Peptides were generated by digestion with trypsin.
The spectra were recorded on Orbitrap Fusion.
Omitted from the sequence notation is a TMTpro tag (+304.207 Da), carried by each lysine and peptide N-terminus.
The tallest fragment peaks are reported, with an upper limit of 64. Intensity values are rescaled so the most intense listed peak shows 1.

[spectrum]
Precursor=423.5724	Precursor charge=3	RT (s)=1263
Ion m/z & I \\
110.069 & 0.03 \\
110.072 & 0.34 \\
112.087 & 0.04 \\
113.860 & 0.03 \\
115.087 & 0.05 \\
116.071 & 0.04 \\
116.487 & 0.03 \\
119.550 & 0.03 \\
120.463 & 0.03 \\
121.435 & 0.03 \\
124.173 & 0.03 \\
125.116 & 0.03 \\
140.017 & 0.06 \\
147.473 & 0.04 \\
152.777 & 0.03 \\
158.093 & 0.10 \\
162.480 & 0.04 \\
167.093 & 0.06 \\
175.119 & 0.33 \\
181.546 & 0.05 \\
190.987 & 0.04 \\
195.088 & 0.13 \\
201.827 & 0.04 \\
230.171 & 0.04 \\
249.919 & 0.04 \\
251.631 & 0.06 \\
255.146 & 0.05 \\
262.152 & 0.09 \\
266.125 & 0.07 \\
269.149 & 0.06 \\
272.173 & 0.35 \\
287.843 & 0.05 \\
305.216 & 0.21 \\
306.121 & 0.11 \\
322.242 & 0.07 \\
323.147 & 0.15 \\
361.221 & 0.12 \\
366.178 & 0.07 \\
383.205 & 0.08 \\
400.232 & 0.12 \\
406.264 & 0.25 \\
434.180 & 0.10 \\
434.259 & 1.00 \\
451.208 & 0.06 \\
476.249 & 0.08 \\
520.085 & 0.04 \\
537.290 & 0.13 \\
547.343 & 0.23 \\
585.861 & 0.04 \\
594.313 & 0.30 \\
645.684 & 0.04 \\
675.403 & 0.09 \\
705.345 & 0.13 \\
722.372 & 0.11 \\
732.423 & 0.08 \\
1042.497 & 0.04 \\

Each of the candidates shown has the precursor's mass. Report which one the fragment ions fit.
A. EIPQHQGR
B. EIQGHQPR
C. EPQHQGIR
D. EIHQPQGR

Choose B, EIQGHQPR.

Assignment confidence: high
Fragment assignments:
m/z 110.07: imm H
m/z 112.09: imm R-NH3
m/z 158.09: y1-NH3
m/z 167.09: int GH-CO
m/z 175.12: y1
m/z 195.09: int GH
m/z 255.15: y2-NH3
m/z 266.13: int HQ
m/z 269.15: y4++
m/z 272.17: y2
m/z 305.22: whole tag
m/z 323.15: int QGH
m/z 383.21: y3-NH3
m/z 400.23: y3
m/z 406.26: a1
m/z 434.26: b1
m/z 451.21: int QGHQ
m/z 537.29: y4
m/z 547.34: b2
m/z 594.31: y5
m/z 675.40: b3
m/z 705.35: y6-NH3
m/z 722.37: y6
m/z 732.42: b4